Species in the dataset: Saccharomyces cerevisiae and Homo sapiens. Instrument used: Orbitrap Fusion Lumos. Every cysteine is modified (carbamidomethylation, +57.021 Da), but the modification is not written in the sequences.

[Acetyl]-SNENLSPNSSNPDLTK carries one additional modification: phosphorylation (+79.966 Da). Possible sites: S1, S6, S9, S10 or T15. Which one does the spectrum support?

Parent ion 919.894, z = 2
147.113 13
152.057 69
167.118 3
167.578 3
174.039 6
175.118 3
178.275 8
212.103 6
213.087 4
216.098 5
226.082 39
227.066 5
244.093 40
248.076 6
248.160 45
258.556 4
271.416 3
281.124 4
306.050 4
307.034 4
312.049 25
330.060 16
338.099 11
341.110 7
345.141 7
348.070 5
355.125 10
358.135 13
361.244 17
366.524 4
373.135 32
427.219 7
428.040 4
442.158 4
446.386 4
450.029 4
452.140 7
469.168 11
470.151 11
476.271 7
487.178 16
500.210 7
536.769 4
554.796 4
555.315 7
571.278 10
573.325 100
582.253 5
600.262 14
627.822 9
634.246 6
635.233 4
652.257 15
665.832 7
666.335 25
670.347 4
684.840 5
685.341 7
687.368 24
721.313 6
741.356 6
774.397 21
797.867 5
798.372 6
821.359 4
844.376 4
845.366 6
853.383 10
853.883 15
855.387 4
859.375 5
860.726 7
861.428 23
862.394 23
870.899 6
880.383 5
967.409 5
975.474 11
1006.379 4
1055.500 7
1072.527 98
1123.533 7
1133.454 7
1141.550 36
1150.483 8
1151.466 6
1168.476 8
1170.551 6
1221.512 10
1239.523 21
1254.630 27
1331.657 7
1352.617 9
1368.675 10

There is a fit between y_8 at 861.428, y_9 at 975.474 and y_10 at 1072.527 and S6, and none between y_8 at 861.428, y_9 at 975.474 and y_10 at 1072.527 and S9. On the basis of y_7 at 774.397, y_8 at 861.428 and y_10 at 1072.527, the site that fits is S6, not S10. It is S6, and not S1, that fits b_2 at 244.093, b_3 at 373.135 and y_11 at 1239.523. Result: site S6, [Acetyl]-SNENLS[Phospho]PNSSNPDLTK.

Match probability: 99%
Fragment assignments:
| m/z | ion |
|---|---|
| 147.113 | y_1 |
| 212.103 | internal-PN |
| 213.087 | internal-PD |
| 216.098 | a_2 |
| 226.082 | b_2-18 |
| 227.066 | b_2-17 |
| 244.093 | b_2 |
| 248.160 | y_2 |
| 345.141 | a_3 |
| 355.125 | b_3-18 |
| 358.135 | internal-NEN |
| 361.244 | y_3 |
| 373.135 | b_3 |
| 427.219 | internal-PDLT |
| 469.168 | b_4-18 |
| 470.151 | b_4-17 |
| 476.271 | y_4 |
| 487.178 | b_4 |
| 500.210 | internal-PNSSN |
| 536.769 | y_10^2 |
| 555.315 | y_5-18 |
| 571.278 | y_11-98^2 |
| 573.325 | y_5 |
| 582.253 | b_5-18 |
| 600.262 | b_5 |
| 627.822 | y_12-98^2 |
| 670.347 | y_6-17 |
| 684.840 | y_13-98^2 |
| 685.341 | y_13-98^2 13C |
| 687.368 | y_6 |
| 774.397 | y_7 |
| 861.428 | y_8 |
| 870.899 | precursor-98^2 |
| 880.383 | b_8-98 |
| 967.409 | b_9-98 |
| 975.474 | y_9 |
| 1055.500 | y_10-17 |
| 1072.527 | y_10 |
| 1141.550 | y_11-98 |
| 1168.476 | b_11-98 |
| 1221.512 | y_11-18 |
| 1239.523 | y_11 |
| 1254.630 | y_12-98 |
| 1352.617 | y_12 |
| 1368.675 | y_13-98 |